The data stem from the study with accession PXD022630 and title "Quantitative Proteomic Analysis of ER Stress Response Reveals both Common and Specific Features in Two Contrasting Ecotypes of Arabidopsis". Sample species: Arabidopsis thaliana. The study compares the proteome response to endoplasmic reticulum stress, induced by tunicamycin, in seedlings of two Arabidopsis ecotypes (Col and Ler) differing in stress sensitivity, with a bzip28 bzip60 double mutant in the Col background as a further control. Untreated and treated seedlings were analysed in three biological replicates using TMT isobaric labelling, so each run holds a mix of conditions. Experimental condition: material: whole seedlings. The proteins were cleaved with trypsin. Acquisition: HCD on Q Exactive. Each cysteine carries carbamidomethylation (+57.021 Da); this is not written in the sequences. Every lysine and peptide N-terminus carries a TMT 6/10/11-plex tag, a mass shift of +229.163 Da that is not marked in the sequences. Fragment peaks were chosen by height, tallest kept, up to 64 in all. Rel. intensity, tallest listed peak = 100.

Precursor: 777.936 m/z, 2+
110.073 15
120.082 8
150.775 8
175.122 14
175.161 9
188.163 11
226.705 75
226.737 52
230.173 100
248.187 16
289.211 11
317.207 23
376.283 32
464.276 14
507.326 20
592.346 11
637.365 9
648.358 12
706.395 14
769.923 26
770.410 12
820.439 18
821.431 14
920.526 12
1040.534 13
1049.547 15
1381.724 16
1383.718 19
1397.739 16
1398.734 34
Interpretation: SFQNNVEMK
Reliability: 99%
Modified residues: only the fixed ones | Chemical formula: C62[13C]8H113N15[15N]2O20S | Backbone bonds with an ion: 7 of 8 | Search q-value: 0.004 | Neutral mass: 1553.857 Da | Stretches of unproven order: V6-E7
Interpreted peaks:
110.073 15 ?
120.082 8 imm. F
150.775 8 ?
175.122 14 ?
175.161 9 ?
188.163 11 ?
226.705 75 ?
226.737 52 ?
230.173 100 intact tag
248.187 16 ?
289.211 11 a_1
317.207 23 b_1
376.283 32 y_1
464.276 14 b_2
507.326 20 y_2
592.346 11 b_3
637.365 9 ?
648.358 12 ?
706.395 14 b_4
769.923 26 ?
770.410 12 ?
820.439 18 b_5
821.431 14 b_5 13C
920.526 12 ?
1040.534 13 ?
1049.547 15 ?
1381.724 16 ?
1383.718 19 ?
1397.739 16 ?
1398.734 34 ?